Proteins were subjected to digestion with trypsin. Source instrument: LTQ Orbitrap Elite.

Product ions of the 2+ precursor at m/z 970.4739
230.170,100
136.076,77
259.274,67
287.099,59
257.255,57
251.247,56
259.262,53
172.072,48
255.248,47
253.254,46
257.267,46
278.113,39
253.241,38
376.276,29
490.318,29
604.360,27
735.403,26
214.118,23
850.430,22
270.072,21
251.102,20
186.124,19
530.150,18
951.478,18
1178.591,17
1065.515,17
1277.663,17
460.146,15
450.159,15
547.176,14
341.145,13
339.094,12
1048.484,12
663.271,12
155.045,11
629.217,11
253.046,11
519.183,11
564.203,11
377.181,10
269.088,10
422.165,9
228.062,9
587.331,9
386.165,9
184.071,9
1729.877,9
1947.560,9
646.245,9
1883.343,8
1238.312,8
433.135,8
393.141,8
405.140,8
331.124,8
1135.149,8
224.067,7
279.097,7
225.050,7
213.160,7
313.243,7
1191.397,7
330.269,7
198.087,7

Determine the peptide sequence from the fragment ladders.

Precursor at m/z 970.4739 and 2+, hence neutral mass 1938.933 Da.

y-ion ladder, read starting at the C-terminus, from H2O plus a proton (19.018):
y1 376.276: +357.258 = K(+229.16)
y2 490.318: +114.042 = N
y3 604.360: +114.042 = N
y4 735.403: +131.043 = M
y5 850.430: +115.027 = D
y6 951.478: +101.048 = T
y7 1065.515: +114.037 = N
y8 1178.591: +113.076 = L/I
y9 1277.663: +99.072 = V
Between the last y ion and the whole peptide (MH+): 662.28 = an unassigned stretch

Series: b; read from: N-terminus; start: a proton (1.007):
b2 172.072: +171.065 = a gap consistent with G + N
b3 287.099: +115.027 = D
b4 450.159: +163.060 = Y
b5 564.203: +114.044 = N
b6 663.271: +99.068 = V

So far the sequence reads <171.065>DYNVVLNTDMNNK[+229.1629], with masses in place of the unread parts. Each L may be isoleucine.

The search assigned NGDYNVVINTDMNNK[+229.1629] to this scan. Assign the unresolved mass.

171.065 = NG (calculated 171.064)
Peptide mass: 1938.931 Da (calculated).

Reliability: 99%
Fragment assignments: 136.08 = imm. Y | 155.05 = b2-NH3 | 172.07 = b2 | 230.17 = intact tag | 269.09 = b3-H2O | 270.07 = b3-NH3 | 287.10 = b3 | 331.12 = internal-NTD | 376.28 = y1 | 377.18 = internal-YNV | 393.14 = internal-DYN | 422.17 = a4 | 433.14 = b4-NH3 | 450.16 = b4 | 490.32 = y2 | 547.18 = b5-NH3 | 564.20 = b5 | 587.33 = y3-NH3 | 604.36 = y3 | 646.25 = b6-NH3 | 663.27 = b6 | 735.40 = y4 | 850.43 = y5 | 951.48 = y6 | 1048.48 = y7-NH3 | 1065.52 = y7 | 1178.59 = y8 | 1277.66 = y9